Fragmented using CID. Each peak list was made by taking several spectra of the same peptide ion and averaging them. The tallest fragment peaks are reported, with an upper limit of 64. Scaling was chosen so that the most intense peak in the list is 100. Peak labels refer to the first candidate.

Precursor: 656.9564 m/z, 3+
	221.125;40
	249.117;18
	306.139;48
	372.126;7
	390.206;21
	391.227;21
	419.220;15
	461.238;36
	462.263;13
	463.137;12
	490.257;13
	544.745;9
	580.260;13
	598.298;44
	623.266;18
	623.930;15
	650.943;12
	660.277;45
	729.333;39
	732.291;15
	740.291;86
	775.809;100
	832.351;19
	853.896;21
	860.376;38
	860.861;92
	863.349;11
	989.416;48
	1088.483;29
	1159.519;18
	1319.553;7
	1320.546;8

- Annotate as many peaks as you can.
  390.206	y4
461.238	y5
598.298	y6
729.333	y7
860.376	y8
989.416	y9
1088.483	y10
544.745	y10++
1159.519	y11
580.260	y11++
1319.553	y12
660.277	y12++
740.291	y13++
775.809	y14++
832.351	y15++
860.861	y16++
623.266	y17+++
249.117	b2
306.139	b3
419.220	b4
490.257	b5
863.349	b8-H2O
221.125	a2
391.227	a4
462.263	a5
650.943	p-H2O+++
463.137	internal AC[+57.0215]C[+57.0215]A
1320.546	y12 isotope

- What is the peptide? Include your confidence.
  TFGLAC[+57.0215]C[+57.0215]AVEMMHAGASR
Confidence in the match: 99%
Could also be: none